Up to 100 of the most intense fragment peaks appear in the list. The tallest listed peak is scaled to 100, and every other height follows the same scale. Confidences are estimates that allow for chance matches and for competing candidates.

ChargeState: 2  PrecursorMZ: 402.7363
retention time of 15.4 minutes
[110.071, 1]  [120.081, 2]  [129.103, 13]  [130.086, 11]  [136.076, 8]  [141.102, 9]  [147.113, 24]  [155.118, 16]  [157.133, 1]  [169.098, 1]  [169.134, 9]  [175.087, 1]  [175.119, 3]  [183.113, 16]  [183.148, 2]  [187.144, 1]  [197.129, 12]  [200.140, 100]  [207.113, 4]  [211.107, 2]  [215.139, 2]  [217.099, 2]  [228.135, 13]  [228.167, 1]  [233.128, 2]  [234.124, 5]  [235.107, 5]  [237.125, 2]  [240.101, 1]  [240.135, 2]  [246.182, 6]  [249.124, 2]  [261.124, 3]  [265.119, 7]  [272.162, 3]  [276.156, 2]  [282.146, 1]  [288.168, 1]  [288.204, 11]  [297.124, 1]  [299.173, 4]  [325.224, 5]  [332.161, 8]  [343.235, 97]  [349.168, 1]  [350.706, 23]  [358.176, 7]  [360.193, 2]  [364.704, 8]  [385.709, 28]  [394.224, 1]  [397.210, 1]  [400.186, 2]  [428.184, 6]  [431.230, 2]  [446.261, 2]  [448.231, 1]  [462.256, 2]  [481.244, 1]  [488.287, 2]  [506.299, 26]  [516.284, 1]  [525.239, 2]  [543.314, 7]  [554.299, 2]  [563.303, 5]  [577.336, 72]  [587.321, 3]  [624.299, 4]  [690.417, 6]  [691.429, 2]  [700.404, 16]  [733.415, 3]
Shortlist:
- NIAYPVK | very strong
Mods: none | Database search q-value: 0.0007 | Source protein: Glutamine synthetase (glnA, O59648) | Residues: 32-38 | Protein's organism: Methanococcus maripaludis
Peak annotations:
| m/z | ion |
|---|---|
| 129.103 | y1-18 |
| 130.086 | y1-17 |
| 136.076 | Y immonium |
| 147.113 | y1 |
| 169.134 | int(PV-28) |
| 197.129 | int(PV) |
| 200.140 | a2 |
| 207.113 | int(AY-28) |
| 211.107 | b2-17 |
| 228.135 | b2 |
| 233.128 | int(YP-28) |
| 235.107 | int(AY) |
| 246.182 | y2 |
| 261.124 | int(YP) |
| 282.146 | b3-17 |
| 299.173 | b3 |
| 325.224 | y3-18 |
| 332.161 | int(AYP) |
| 343.235 | y3 |
| 360.193 | int(YPV) |
| 394.224 | p-17(2+) |
| 431.230 | int(AYPV) |
| 488.287 | y4-18 |
| 506.299 | y4 |
| 577.336 | y5 |
| 690.417 | y6 |

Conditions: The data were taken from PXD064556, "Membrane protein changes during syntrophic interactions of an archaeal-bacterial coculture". Organisms in this study: Nitratidesulfovibrio vulgaris str. Hildenborough and Methanococcus maripaludis S2. Sample details: treatment: monoculture; material: whole cells; medium: CCMA medium, anaerobic, 37 °C; time: stationary phase. Protein cleavage by trypsin. The instrument was Orbitrap Exploris 480, and the fragmentation method was HCD.